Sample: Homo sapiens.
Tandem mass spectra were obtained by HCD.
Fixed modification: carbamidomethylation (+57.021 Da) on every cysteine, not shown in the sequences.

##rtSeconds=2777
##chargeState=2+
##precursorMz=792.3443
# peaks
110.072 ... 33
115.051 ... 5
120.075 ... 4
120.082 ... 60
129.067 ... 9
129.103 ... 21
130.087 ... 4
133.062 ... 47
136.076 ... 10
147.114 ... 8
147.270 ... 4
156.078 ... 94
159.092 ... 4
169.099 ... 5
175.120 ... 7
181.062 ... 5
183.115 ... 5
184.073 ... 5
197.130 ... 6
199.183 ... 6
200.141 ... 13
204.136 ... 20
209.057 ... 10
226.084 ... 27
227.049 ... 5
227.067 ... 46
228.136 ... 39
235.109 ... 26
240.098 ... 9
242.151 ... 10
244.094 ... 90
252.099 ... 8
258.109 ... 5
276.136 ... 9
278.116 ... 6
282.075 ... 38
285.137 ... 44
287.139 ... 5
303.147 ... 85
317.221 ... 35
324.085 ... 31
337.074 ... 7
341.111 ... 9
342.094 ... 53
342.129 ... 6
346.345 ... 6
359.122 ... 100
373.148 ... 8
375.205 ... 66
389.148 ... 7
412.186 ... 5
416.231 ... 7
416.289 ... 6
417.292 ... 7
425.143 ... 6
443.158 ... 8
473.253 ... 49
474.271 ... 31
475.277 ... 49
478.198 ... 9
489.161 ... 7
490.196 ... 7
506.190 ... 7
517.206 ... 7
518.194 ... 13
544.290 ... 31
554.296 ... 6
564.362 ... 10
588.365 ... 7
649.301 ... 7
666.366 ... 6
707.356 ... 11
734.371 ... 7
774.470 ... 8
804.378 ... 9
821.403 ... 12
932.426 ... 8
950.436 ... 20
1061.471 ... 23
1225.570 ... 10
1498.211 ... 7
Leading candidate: DQDFQENYAGIFH, probability 99%
Elemental formula: C71H94N18O24
Intensity explained: 59%
Bond coverage: 11 of 12
Source protein: Calpain-8 (CAPN8, A6NHC0)
Species: Homo sapiens
Peak annotations: 359.122: b(3) | 156.078: y(1) | 244.094: b(2) | 303.147: y(2) | 120.082: immonium F | 342.094: b(3)-NH3 | 473.253: y(4) | 227.067: b(2)-NH3 | 285.137: y(2)-H2O | 110.072: immonium H | 544.290: y(5) | 226.084: b(2)-H2O | 235.109: internal-YA | 1061.471: y(9)-NH3 | 950.436: y(8) | 821.403: y(7) | 707.356: y(6) | 1225.570: y(10) | 242.151: internal-AGI | 136.076: immonium Y | 478.198: a(4) | 129.067: internal-AG | 240.098: internal-QE-H2O | 276.136: internal-FQ | 804.378: y(7)-NH3 | 341.111: b(3)-H2O | 932.426: y(8)-H2O | 416.231: y(3) | 506.190: b(4) | 489.161: b(4)-NH3 | 278.116: internal-NY | 258.109: internal-QE